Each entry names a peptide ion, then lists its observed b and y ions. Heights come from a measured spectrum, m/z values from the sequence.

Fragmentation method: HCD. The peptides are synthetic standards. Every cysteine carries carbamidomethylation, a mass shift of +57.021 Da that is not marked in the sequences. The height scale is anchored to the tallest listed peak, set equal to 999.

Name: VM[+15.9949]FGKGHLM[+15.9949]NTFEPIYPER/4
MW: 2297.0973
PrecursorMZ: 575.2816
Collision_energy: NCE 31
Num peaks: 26
175.12 172 y1
201.11 59 y3++
247.11 143 b2
282.64 99 y4++
304.16 32 y2
387.71 396 y6++
394.18 32 b3
401.21 705 y3
416.87 61 b11+++
508.90 32 b13+++
517.25 56 b9++
525.77 17 y8++
564.28 999 y4
574.27 78 b10++
576.29 380 y9++
624.80 321 b11++
636.32 25 b6
677.36 221 y5
698.33 183 b12++
733.68 77 y18+++
762.85 466 b13++
774.41 455 y6
811.38 72 b14++
867.92 42 b15++
886.46 24 b8
903.46 29 y7

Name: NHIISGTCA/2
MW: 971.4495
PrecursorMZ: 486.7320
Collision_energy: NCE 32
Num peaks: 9
250.09 692 y2
252.11 790 b2
283.16 36 b5++
351.13 44 y3
365.19 999 b3
478.28 519 b4
565.31 212 b5
622.33 189 b6
723.38 249 b7

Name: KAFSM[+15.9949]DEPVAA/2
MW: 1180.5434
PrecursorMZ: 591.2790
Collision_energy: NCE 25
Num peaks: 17
161.09 733 y2
200.14 33 b2
260.16 13 y3
347.21 44 b3
357.21 153 y4
413.18 152 b7++
434.24 12 b4
461.70 822 b8++
511.24 226 b9++
546.76 197 b10++
581.28 33 b5
696.30 56 b6
825.34 691 b7
835.35 8 y8
922.40 42 b8
1021.47 999 b9
1092.50 36 b10

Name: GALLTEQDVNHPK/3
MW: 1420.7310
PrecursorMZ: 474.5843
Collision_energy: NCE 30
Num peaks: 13
129.07 337 b2
147.11 999 y1
242.15 700 b3
244.17 746 y2
419.21 228 y7++
483.74 240 y8++
495.27 264 y4
534.26 987 y9++
590.80 456 y10++
647.34 363 y11++
709.36 484 y6
837.42 449 y7
966.46 193 y8

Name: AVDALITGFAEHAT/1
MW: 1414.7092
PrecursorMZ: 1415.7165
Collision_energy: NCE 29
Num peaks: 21
286.14 64 b3
328.16 414 y3
357.18 230 b4
457.20 132 y4
470.26 463 b5
528.24 338 y5
583.34 197 b6
675.31 132 y6
684.39 158 b7
732.33 569 y7
741.41 134 b8
833.38 750 y8
888.48 230 b9
946.46 264 y9
959.52 250 b10
1059.55 100 y10
1088.56 245 b11
1130.58 340 y11
1225.62 946 b12
1245.61 93 y12
1296.66 999 b13

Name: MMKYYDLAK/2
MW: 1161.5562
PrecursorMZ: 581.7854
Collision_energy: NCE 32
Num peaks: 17
147.11 504 y1
218.15 205 y2
263.09 103 b2
331.23 248 y3
391.18 49 b3
416.67 18 b6++
446.26 145 y4
450.74 452 y7++
516.27 238 y8++
554.25 104 b4
609.32 352 y5
717.31 22 b5
772.39 999 y6
832.34 113 b6
900.48 746 y7
945.42 57 b7
1031.52 293 y8

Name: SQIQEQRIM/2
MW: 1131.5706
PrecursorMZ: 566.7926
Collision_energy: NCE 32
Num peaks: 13
150.06 49 y1
216.10 999 b2
263.14 24 y2
329.18 94 b3
419.24 97 y3
435.73 29 b7++
459.25 19 y7++
547.30 326 y4
586.28 23 b5
676.34 431 y5
804.40 831 y6
870.44 56 b7
917.49 763 y7

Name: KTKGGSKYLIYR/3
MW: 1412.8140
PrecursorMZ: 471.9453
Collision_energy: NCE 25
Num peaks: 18
175.12 25 y1
230.15 3 b2
338.18 13 y2
344.21 9 b7++
364.21 8 y5++
425.74 16 b8++
451.27 38 y3
471.77 999 y7++
482.28 13 b9++
528.80 14 y9++
538.83 4 b10++
559.32 8 b6
564.35 39 y4
592.84 24 y10++
643.37 54 y11++
687.41 14 b7
727.41 27 y5
1056.58 6 y9

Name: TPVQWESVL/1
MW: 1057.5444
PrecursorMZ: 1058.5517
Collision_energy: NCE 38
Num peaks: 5
199.11 852 b2
298.18 720 b3
426.23 999 b4
612.31 172 b5
741.36 170 b6

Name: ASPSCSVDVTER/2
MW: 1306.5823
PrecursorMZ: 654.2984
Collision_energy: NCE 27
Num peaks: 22
159.08 19 b2
175.12 8 y1
256.13 2 b3
304.16 5 y2
343.16 7 b4
405.21 25 y3
483.22 15 y8++
503.19 5 b5
504.28 24 y4
526.74 7 y9++
575.26 999 y10++
590.22 3 b6
618.78 53 y11++
619.30 73 y5
689.29 3 b7
718.37 27 y6
804.32 2 b8
805.41 63 y7
903.39 2 b9
965.44 58 y8
1052.47 52 y9
1149.52 36 y10

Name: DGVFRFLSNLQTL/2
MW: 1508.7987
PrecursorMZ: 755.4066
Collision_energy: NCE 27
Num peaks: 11
132.10 722 y1
233.15 999 y2
361.21 228 y3
518.76 294 b9++
575.31 558 b10++
639.34 231 b11++
835.45 683 b7
922.48 458 b8
1036.52 799 b9
1149.61 850 b10
1277.66 754 b11

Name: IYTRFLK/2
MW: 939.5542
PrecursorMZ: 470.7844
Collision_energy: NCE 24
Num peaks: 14
147.11 318 y1
260.20 32 y2
277.15 191 b2
332.71 21 y5++
341.19 34 b5++
397.73 13 b6++
407.27 27 y3
414.24 270 y6++
534.30 43 b4
563.37 44 y4
664.41 999 y5
681.37 130 b5
794.46 515 b6
827.48 782 y6

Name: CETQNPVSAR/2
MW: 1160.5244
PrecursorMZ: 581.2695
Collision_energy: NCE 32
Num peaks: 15
175.12 124 y1
246.16 82 y2
265.16 18 y5++
290.08 465 b2
322.18 11 y6++
333.19 251 y3
391.13 247 b3
432.26 58 y4
519.19 45 b4
529.31 999 y5
633.23 48 b5
643.35 554 y6
771.41 290 y7
872.46 742 y8
1001.50 68 y9